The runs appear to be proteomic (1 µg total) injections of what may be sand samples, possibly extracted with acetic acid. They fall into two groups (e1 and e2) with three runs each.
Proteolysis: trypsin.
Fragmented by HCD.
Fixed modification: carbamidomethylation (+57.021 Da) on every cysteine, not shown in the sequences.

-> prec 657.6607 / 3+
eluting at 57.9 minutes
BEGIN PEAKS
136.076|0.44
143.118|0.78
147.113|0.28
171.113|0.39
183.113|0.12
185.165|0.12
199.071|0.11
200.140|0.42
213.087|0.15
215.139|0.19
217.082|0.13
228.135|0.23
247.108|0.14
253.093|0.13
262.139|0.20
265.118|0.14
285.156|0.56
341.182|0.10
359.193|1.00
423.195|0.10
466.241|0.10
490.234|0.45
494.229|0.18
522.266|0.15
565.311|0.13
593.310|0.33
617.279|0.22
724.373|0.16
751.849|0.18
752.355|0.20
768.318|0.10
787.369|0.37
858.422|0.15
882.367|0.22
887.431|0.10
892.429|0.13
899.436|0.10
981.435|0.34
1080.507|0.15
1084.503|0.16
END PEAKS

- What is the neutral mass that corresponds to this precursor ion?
  The expression (m/z − 1.00728) × 3 evaluates to 1969.960 Da.

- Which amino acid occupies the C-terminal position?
  That is lysine (K).

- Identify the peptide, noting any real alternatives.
  GLNIAGLDHVVNYDMPDK
Chance of being right: 0.99

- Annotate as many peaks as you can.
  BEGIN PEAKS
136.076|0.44 Imm-Y
143.118|0.78 a2
147.113|0.28 y1
171.113|0.39 b2
183.113|0.12 none
185.165|0.12 none
199.071|0.11 none
200.140|0.42 internal LN-CO
213.087|0.15 internal PD
215.139|0.19 none
217.082|0.13 none
228.135|0.23 internal LN
247.108|0.14 none
253.093|0.13 internal DH
262.139|0.20 y2
265.118|0.14 none
285.156|0.56 b3
341.182|0.10 y3-H2O
359.193|1.00 y3
423.195|0.10 none
466.241|0.10 none
490.234|0.45 y4
494.229|0.18 none
522.266|0.15 none
565.311|0.13 none
593.310|0.33 none
617.279|0.22 none
724.373|0.16 none
751.849|0.18 y13++
752.355|0.20 y13++ M+1
768.318|0.10 y6
787.369|0.37 y14++
858.422|0.15 none
882.367|0.22 y7
887.431|0.10 none
892.429|0.13 none
899.436|0.10 none
981.435|0.34 y8
1080.507|0.15 y9
1084.503|0.16 none
END PEAKS